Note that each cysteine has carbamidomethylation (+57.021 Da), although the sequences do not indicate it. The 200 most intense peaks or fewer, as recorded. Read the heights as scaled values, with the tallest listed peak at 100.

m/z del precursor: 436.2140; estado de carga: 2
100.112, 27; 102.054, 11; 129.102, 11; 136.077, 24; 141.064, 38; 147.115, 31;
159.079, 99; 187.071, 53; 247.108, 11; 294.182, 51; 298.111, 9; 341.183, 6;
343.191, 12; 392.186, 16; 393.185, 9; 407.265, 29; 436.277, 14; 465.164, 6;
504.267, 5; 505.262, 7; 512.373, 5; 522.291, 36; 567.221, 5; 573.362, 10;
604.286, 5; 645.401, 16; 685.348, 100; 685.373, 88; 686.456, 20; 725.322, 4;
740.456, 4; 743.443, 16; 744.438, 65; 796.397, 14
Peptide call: GEYDIFK
P(correct): 98%
Modified residues: none
Backbone bonds with an ion: 5 of 6
Order taken from the database: G1-E2
Annotation:
y_1 147.12
y_2 294.18
y_3 407.27
y_4 522.29
y_5 685.35
b_2 187.07
b_4 465.16
b_6 725.32
y_1-H2O 129.10
y_4-NH3 505.26
y_6-H2O 796.40
a_2 159.08
immonium E 102.05
immonium Y 136.08

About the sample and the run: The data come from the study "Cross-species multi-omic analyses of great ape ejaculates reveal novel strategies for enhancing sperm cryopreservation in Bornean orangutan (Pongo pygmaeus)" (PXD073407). The study's record names Pan troglodytes and Pongo pygmaeus. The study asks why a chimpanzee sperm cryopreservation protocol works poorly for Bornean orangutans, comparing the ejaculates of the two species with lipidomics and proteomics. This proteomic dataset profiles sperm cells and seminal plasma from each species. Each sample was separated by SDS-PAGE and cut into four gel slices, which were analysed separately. Recorded for this sample: material: sperm cells. Cleaved with trypsin. The mass spectrometer used for acquisition was Orbitrap Fusion.